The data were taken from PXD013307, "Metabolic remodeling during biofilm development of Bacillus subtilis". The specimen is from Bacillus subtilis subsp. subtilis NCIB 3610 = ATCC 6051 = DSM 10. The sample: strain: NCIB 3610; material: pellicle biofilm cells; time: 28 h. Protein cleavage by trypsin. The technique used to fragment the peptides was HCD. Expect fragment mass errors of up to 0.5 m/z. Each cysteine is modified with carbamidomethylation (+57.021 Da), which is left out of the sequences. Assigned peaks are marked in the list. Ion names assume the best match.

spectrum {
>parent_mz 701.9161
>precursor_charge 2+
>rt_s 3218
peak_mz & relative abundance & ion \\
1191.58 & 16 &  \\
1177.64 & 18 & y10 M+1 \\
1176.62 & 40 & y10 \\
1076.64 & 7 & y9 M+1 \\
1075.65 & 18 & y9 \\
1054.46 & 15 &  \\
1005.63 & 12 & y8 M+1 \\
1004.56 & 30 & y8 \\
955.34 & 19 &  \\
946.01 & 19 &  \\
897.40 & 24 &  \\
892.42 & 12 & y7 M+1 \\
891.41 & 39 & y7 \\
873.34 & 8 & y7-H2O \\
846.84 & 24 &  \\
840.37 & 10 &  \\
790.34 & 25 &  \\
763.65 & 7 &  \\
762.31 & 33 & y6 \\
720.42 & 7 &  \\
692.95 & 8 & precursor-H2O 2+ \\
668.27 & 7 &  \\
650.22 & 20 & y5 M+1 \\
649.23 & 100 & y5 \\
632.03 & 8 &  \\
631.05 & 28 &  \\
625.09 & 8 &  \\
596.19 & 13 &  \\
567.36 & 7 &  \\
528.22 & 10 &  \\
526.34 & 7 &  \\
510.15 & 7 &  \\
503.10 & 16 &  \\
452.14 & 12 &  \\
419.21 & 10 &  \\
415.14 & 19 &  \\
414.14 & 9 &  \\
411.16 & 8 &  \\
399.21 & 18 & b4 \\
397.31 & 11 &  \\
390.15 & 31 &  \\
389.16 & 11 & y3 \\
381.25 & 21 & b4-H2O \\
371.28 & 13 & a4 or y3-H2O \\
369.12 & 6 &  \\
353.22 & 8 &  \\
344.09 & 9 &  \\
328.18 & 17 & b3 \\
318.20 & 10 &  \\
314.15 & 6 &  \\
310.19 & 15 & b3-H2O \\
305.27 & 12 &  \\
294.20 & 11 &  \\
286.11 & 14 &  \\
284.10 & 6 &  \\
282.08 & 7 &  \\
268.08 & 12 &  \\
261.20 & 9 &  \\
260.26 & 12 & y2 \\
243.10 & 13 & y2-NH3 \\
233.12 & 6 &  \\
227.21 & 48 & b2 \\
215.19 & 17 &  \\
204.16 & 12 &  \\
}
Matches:
1. ILTAIEIPYELK (0.99)
Modified residues: none | Molecular formula: C67H111N13O19 | Theoretical neutral mass: 1401.8119 Da | Error: +4.1 ppm | Intensity explained: 50% | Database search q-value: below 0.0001 | From protein: Resolvase homolog YokA (yokA, O32006) | Taxon: Bacillus subtilis | Precursor neutral mass: 1401.818 Da | Residues whose order the peaks leave open: P8-Y9, L11-K12